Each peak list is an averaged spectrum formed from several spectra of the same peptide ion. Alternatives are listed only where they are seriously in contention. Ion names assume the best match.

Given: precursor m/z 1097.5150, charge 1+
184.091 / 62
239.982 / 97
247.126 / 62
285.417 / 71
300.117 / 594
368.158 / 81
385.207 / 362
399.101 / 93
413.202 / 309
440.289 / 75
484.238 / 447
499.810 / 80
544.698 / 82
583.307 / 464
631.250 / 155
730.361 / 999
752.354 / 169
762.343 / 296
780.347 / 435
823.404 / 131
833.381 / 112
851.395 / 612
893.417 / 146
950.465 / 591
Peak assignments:
247.126	y2 +VE
730.361	y7
893.417	y8 +Y
368.158	b3 +GFY
780.347	b7
851.395	b8 +A
950.465	b9 +V
762.343	b7-H2O
833.381	b8-H2O
752.354	a7
823.404	a8
300.117	internal PSD
413.202	internal PSDI
484.238	internal PSDIA
583.307	internal PSDIAV
Interpretation: GFYPSDIAVE [0.99]
Mods: none; Matched intensity: 84%; Cleavages seen: 5 of 9

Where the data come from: Precursor fragmentation: HCD.